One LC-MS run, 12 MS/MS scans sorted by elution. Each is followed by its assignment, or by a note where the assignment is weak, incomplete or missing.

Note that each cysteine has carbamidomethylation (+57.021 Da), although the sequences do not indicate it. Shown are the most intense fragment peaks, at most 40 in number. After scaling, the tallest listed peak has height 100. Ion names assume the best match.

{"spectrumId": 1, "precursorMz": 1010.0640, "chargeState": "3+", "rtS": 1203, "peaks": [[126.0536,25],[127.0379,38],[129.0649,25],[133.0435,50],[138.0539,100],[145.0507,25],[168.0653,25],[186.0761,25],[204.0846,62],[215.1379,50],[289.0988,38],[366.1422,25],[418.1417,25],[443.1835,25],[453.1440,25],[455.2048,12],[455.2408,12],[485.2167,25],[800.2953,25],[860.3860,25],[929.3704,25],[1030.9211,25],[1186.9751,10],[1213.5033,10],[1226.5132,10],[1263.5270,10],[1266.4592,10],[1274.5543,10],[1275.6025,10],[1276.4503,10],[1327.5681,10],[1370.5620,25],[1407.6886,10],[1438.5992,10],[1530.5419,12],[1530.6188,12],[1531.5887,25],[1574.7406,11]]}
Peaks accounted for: none made
Peptide: none found

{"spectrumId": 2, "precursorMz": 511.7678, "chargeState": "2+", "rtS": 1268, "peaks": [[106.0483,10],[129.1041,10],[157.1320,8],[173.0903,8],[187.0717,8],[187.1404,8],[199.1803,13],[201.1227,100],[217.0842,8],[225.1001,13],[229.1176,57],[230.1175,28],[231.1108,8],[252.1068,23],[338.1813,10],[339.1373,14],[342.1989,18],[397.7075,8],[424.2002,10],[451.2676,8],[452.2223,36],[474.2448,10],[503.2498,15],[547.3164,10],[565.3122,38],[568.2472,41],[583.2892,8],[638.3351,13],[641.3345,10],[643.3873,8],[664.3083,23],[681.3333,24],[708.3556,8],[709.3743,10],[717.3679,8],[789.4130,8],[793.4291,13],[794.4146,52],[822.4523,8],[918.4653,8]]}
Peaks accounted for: none made
Peptide: no reliable match

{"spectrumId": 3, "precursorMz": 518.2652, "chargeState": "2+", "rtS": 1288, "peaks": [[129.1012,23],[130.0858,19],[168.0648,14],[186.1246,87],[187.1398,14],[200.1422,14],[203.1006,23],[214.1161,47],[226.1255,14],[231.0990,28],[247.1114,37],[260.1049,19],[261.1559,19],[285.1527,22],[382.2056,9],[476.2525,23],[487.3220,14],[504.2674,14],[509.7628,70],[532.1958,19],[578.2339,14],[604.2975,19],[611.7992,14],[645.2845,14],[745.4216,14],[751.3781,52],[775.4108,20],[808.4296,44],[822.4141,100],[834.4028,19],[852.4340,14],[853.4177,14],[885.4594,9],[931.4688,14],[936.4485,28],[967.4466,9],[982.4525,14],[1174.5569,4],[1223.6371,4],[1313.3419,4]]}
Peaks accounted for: y4 (476.25), y5 +Q (604.30), y6 +F (751.38), y7 +A (822.41), b2 +NV (214.12), b3 +A (285.15), a2 (186.12)
Peptide: NVAFQDVSR (65%)

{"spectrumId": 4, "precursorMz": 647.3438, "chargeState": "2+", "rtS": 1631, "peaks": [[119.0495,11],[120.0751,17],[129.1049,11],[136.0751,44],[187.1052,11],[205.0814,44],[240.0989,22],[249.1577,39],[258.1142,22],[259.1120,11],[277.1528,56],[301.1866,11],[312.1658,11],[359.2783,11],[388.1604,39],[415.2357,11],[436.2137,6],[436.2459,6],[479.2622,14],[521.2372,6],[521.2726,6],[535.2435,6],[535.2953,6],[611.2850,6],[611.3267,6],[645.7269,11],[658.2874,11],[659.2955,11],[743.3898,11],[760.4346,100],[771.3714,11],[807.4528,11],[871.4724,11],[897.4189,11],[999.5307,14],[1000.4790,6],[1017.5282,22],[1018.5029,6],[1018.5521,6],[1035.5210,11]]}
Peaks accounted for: y4 (479.26), y7 +PAL (760.43), y9 +EQ (1017.53), b2 +YI (277.15), y2-NH3 (187.11), y8-NH3 (871.47), y8-NH3++ (436.25), y9-H2O (999.53), a2 (249.16), Imm-Y (136.08)
Peptide: YIEQPALFQGK (55%)

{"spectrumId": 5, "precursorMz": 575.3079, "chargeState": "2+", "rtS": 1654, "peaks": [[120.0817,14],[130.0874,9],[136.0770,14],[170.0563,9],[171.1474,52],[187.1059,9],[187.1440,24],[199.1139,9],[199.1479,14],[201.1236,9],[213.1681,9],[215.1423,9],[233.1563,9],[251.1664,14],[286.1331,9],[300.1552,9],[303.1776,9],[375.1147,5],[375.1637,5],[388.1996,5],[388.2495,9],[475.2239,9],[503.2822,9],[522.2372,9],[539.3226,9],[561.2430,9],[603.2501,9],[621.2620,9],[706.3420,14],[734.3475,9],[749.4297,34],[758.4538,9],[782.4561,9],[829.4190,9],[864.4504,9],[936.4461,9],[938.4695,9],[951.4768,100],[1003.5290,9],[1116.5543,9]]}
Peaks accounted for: y4 (388.25), y5 +D (503.28), y7 +FV (749.43), y8 +D (864.45), y9 +S (951.48), b2 +VV (199.15), b10 (1003.53), y1-NH3 (130.09), y2-NH3 (201.12), a2 (171.15), Imm-F (120.08)
Peptide: VVSDFVDGIAK (80%)

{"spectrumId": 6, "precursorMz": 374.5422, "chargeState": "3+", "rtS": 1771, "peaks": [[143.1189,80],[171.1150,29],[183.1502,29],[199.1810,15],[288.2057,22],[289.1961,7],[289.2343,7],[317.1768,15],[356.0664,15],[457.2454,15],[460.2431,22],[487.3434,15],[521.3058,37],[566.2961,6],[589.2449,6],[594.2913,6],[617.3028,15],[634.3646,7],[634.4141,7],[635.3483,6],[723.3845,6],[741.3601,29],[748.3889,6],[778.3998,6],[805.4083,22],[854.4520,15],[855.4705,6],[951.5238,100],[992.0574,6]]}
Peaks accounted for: y3 +FYK (457.25), y5 +FH (741.36), y6 +L (854.45), y7 +P (951.52), b2 +AV (171.12), a2 (143.12), int PLFHFY (805.41)
Peptide: AVPLFHFYK (40%)

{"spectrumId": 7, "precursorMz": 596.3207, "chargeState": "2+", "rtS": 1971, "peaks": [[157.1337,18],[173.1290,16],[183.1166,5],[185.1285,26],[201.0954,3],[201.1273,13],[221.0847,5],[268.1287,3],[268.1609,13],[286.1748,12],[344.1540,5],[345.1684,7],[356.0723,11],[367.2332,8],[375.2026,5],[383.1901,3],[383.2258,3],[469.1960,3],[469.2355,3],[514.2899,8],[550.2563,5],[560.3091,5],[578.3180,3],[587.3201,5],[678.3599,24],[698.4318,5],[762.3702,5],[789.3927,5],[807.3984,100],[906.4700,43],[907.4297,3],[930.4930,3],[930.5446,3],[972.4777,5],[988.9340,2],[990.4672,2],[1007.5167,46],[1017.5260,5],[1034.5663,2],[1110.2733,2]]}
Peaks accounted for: none made
Peptide: unknown

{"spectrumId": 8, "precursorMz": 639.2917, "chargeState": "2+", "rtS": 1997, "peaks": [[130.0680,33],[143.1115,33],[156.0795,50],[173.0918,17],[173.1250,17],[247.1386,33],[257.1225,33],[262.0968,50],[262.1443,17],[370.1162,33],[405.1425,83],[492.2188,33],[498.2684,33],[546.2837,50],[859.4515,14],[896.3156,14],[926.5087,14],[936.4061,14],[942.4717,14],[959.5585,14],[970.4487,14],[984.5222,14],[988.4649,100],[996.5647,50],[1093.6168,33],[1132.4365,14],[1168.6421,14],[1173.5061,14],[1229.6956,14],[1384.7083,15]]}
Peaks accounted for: none made
Peptide: unidentified

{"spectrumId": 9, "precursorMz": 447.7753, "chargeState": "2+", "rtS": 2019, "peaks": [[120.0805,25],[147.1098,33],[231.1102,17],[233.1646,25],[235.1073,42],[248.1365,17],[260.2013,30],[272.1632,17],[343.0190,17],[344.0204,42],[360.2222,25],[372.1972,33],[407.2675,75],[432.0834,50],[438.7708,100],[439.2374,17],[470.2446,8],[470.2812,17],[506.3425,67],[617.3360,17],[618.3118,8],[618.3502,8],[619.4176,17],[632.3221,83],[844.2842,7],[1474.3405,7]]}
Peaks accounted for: y2 +IK (260.20), y3 +F (407.27), y4 +V (506.34), y5 +L (619.42), b3-NH3 (372.20), b4-H2O (470.28), b5-H2O (617.34), a2 (248.14), prec-H2O++ (438.77), Imm-F (120.08)
Peptide: QFLVFIK (85%)

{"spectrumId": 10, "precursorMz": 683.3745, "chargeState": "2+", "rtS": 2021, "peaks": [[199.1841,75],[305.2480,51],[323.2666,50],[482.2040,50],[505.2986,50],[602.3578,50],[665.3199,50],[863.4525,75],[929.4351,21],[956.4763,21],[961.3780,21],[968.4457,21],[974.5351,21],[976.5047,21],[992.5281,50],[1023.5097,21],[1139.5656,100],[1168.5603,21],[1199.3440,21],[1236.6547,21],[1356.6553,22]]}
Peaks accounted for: y5 (505.30), y6 +P (602.36), y8 +NF (863.45), y10 +FE (1139.57), a2 (199.18)
Peptide: LIFENFPSSLAK (85%)

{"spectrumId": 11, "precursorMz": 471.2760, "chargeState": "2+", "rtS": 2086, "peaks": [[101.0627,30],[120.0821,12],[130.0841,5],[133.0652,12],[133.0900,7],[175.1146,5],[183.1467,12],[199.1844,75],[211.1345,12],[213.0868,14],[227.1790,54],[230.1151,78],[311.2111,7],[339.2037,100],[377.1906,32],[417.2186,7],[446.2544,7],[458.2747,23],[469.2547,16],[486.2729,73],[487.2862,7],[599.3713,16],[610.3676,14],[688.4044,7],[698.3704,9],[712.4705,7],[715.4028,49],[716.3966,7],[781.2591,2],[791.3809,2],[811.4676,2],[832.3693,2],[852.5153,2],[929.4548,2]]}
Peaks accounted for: none made
Peptide: unknown

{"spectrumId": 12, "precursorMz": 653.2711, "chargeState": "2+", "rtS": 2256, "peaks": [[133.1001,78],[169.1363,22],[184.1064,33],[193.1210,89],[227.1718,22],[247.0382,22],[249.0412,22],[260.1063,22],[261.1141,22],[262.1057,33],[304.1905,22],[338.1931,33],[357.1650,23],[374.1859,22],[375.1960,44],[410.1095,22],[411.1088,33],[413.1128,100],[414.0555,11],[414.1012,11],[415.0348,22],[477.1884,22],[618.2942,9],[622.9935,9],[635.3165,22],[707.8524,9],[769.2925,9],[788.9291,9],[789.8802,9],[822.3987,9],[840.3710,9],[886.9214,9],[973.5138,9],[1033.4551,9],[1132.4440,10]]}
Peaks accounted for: none made
Peptide: unidentified

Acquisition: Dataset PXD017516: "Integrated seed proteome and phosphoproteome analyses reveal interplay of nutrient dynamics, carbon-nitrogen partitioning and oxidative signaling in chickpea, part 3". organism=Cicer arietinum. Proteins were subjected to digestion with trypsin. The mass spectrometer used for acquisition was TripleTOF 6600.